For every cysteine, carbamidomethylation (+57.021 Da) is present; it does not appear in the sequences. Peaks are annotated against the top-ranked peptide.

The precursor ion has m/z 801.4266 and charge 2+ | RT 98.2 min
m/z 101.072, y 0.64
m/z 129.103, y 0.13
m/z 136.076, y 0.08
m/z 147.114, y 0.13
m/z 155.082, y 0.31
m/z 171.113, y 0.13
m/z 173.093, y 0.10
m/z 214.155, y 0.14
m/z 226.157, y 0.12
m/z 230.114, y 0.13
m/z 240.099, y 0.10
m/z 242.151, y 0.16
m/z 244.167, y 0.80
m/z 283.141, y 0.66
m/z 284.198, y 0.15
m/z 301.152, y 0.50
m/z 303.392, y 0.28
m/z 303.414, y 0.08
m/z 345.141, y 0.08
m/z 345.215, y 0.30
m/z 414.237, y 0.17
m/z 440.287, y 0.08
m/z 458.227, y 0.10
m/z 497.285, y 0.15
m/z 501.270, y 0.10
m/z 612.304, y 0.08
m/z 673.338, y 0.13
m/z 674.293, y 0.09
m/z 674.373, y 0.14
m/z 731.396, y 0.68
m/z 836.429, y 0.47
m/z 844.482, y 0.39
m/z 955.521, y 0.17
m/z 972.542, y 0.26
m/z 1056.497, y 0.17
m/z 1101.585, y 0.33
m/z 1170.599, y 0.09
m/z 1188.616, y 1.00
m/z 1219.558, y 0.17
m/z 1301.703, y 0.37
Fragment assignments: imm Q = 101.072, y1-H2O = 129.103, y1 = 147.114, b2-H2O = 155.082, int LG = 171.113, b2 = 173.093, int QL-CO = 214.155, y2-H2O = 226.157, int TQ = 230.114, int QL = 242.151, y2 = 244.167, b3-H2O = 283.141, b3 = 301.152, int SEQ = 345.141, y3 = 345.215, b4 = 414.237, y4-H2O = 440.287, int QLSE = 458.227, b5 = 501.270, b6-H2O = 612.304, y6 = 674.373, y7 = 731.396, y8 = 844.482, y9-NH3 = 955.521, y9 = 972.542, y10 = 1101.585, y11-H2O = 1170.599, y11 = 1188.616, y12 = 1301.703
Candidate: ATQLSEQLGSELTPK
Probability: 99%
Calculated monoisotopic mass: 1600.8308 Da; Matched intensity: 82%; Bond coverage: 11 of 14; Protein: Leucine-rich PPR motif-containing protein, mitochondrial (bsf, Q9VJ86); Neutral mass: 1600.839 Da; Order not shown by the fragments: A1-T2, S10-L12

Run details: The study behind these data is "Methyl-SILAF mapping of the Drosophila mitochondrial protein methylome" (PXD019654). Sample source (organism): Drosophila melanogaster. The protein sample was treated with trypsin for digestion. The fragments were produced by HCD.